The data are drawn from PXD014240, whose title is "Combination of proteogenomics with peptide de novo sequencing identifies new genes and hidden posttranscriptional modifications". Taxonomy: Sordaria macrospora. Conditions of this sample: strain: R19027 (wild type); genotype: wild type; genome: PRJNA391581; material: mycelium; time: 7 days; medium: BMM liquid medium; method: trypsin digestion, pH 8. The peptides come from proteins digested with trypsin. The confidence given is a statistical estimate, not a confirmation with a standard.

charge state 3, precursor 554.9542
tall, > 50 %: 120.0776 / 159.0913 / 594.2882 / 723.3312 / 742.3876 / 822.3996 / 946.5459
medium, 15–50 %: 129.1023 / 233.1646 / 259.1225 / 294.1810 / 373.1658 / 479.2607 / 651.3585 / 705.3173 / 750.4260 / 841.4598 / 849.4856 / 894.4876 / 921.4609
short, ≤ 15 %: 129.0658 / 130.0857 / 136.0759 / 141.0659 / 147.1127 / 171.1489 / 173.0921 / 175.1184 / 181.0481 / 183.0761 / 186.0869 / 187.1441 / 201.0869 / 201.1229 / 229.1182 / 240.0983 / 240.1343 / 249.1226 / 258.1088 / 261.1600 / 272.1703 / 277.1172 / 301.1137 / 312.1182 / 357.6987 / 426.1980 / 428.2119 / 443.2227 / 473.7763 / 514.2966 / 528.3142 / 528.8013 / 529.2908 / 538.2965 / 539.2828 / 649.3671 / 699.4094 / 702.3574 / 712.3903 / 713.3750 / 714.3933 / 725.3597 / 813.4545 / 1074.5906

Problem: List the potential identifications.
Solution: KEGQLWVVEDGQFK
Estimated confidence: near certain, 99%

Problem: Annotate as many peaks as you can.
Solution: [(129.1023, "y1-H2O"), (130.0857, "y1-NH3"), (147.1127, "y1"), (159.0913, "imm(W)"), (186.0869, "internal GQ"), (201.1229, "internal VE-CO"), (229.1182, "internal VE"), (240.1343, "y4 2+"), (294.1810, "y2"), (301.1137, "internal DGQ"), (426.1980, "b4-NH3"), (428.2119, "internal EGQL"), (443.2227, "b4"), (479.2607, "y4"), (538.2965, "b5-H2O"), (539.2828, "b5-NH3"), (594.2882, "y5"), (705.3173, "y6-H2O"), (714.3933, "a6"), (723.3312, "y6"), (725.3597, "b6-NH3"), (742.3876, "b6"), (822.3996, "y7"), (841.4598, "b7"), (921.4609, "y8")]
Probable co-eluting peptide: LFEAEQPVVHELPR [z=3] - y1 175.1184, b2 261.1600, y2 272.1703, y4 514.2966, y5 651.3585, y6 750.4260, y8 946.5459